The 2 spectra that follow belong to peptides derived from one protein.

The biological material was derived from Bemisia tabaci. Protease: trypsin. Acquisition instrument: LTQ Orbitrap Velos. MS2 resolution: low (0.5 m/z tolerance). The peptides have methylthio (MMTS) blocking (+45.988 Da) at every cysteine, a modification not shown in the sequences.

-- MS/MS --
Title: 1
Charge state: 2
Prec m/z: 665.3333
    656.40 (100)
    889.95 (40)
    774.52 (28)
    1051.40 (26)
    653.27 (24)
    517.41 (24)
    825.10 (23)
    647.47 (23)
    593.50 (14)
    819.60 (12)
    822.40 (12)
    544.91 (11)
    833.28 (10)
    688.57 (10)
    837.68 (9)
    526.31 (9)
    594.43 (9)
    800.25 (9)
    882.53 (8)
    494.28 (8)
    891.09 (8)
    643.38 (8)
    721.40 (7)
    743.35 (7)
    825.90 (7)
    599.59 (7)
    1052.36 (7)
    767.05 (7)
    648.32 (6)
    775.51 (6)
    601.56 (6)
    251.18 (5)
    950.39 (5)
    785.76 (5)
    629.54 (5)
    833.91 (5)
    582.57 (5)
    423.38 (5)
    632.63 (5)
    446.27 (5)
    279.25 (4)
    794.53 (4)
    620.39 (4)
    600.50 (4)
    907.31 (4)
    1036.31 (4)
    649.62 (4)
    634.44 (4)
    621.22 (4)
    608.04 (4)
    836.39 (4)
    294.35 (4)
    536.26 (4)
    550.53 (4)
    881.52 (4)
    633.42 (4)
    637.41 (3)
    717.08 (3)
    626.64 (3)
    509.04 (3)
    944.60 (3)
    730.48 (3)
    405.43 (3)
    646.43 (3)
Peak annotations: 656.40 parent-H2O(2+), 517.41 y9-H2O(2+), 593.50 y5, 822.40 y7, 526.31 y9(2+), 494.28 y4, 721.40 y6, 251.18 a2, 423.38 y3, 279.25 b2, 836.39 b7
Shortlist:
1. MFTQTQVAEFK [99%]

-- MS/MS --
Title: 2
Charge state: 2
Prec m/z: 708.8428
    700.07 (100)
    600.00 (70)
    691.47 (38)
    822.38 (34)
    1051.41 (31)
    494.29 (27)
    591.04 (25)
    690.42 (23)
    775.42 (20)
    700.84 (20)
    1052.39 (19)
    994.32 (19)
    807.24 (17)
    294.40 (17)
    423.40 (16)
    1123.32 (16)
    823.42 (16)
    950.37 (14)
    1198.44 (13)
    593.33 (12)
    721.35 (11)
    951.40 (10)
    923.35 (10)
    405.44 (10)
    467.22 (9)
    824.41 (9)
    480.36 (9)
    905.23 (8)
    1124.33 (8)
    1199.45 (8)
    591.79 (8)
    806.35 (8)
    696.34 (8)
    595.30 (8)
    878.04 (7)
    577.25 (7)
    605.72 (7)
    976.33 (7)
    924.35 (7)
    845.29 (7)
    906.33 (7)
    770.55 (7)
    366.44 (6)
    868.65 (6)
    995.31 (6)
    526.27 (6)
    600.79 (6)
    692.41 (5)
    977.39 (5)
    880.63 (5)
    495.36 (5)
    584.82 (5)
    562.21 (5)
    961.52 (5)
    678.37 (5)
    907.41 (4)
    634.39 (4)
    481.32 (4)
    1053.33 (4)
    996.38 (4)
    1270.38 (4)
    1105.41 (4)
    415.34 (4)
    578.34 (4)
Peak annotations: 700.07 parent-H2O(2+), 600.00 y10(2+), 822.38 y7, 1051.41 y9, 494.29 y4, 1052.39 y9 M+1, 994.32 b9, 807.24 b7-NH3, 423.40 y3, 1123.32 b10, 823.42 y7 M+1, 950.37 y8, 1198.44 y10, 593.33 y5, 721.35 y6, 951.40 y8 M+1, 923.35 b8, 467.22 b4, 905.23 b8-H2O, 1124.33 b10 M+1, 1199.45 y10 M+1, 806.35 b7-H2O, 696.34 b6, 595.30 b5, 577.25 b5-H2O, 976.33 b9-H2O, 924.35 b8 M+1, 995.31 b9 M+1, 526.27 y9(2+), 495.36 y4 M+1, 678.37 b6-H2O, 1270.38 b11, 1105.41 b10-H2O
Shortlist:
1. SMFTQTQVAEFK [99%]

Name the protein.
EF-hand domain-containing protein (BEMITA_LOCUS13021, A0A9P0FA61).

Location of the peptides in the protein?
SMFTQTQVAEFK (57-68), MFTQTQVAEFK (58-68).

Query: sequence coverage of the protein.
The sequence coverage is 12 of 202 residues, equal to 6%.